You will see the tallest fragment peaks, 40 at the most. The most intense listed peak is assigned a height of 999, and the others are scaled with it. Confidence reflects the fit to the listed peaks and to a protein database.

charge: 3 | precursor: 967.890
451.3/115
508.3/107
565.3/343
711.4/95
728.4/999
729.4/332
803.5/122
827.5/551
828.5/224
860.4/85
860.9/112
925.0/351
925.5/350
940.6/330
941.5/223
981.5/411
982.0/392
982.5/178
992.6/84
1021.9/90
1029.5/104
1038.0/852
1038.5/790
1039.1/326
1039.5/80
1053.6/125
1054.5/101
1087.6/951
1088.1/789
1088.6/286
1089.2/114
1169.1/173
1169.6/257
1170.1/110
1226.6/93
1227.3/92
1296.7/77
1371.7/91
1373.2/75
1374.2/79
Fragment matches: 451.3 (y1) | 565.3 (y2) | 728.4 (y3) | 827.5 (y4) | 940.6 (y5) | 1053.6 (y6) | 1296.7 (y8) | 508.3 (b3^2) | 803.5 (b8^2) | 860.9 (b9^2) | 925.0 (b10^2) | 981.5 (b11^2) | 1038.0 (b12^2) | 1087.6 (b13^2) | 1169.6 (b14^2) | 1226.6 (b15^2) | 711.4 (y3-NH3) | 992.6 (y14-H2O^2) | 1029.5 (b12-NH3^2 or b12-H2O^2) | 729.4 (y3 M+1) | 828.5 (y4 M+1) | 941.5 (y5 M+1) | 1054.5 (y6 M+1)
Proposed peptide: (+304.21)-YK(+304.21)DIFTTQNELLVYNK(+304.21)
Probability correct: 99%
Modifications: a TMTpro tag on the N-terminus, a TMTpro tag on K2 and a TMTpro tag on K16
Calculated mass: 2900.6469 Da
Bond coverage: 9 of 15
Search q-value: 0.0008
Observed mass: 2900.648 Da
Cleavage: one end was not made by the enzyme
Residues whose order the peaks leave open: Y1-D3, I4-Q8

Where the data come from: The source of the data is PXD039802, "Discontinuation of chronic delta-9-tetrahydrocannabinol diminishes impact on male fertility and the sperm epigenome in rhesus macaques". Sample: Macaca mulatta. Conditions of this sample: run type: fraction series; material: seminal fluid; mixed conditions: pre-THC, moderate THC, heavy THC and post-discontinuation samples plus pooled reference. Protease for the digest: trypsin. Instrument for these spectra: Orbitrap Fusion. Low-resolution MS/MS; allow 0.5 m/z on fragment masses.